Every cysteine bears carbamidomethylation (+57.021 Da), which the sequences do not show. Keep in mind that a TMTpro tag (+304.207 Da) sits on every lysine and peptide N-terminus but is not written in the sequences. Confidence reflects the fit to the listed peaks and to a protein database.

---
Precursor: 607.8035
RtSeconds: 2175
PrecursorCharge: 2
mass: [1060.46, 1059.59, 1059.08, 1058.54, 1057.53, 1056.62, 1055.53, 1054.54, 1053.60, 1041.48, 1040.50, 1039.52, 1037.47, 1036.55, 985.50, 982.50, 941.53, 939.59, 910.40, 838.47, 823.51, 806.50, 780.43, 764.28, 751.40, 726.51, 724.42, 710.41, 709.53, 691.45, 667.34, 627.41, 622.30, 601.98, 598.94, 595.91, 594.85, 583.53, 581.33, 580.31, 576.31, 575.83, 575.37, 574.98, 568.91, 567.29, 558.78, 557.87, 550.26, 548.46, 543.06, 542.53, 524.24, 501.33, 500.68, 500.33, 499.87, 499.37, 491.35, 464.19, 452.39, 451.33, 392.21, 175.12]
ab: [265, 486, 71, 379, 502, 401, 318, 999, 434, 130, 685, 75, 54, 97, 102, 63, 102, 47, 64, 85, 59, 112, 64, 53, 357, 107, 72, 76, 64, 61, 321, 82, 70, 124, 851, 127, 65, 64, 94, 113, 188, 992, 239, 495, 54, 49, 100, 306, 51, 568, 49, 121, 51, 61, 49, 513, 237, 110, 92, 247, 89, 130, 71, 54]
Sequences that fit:
  SVMESSDR: 0.98
Modified residues: only the fixed ones
Calculated mass: 1213.5933 Da
Precursor error: -0.7 ppm
Intensity explained: 21%
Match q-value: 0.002
Order not fixed by the main ion series: S6-D7
Peaks accounted for: {"175.12": "y1", "392.21": "b1", "464.19": "y4", "491.35": "b2", "598.94": "precursor-H2O²⁺", "622.30": "b3", "724.42": "y6", "751.40": "b4", "823.51": "y7", "838.47": "b5", "1040.50": "b7", "1041.48": "b7+i"}

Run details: Origin (species): Homo sapiens. Sample conditions: material: cultured cells; mixed conditions: mesothelioma patient-derived cell lines 7T, 8T, 13T and healthy primary control cells. The digesting enzyme was trypsin. The measurements used Orbitrap Fusion Lumos as the mass spectrometer and CID for fragmentation. Fragment m/z values are accurate only to about 0.5.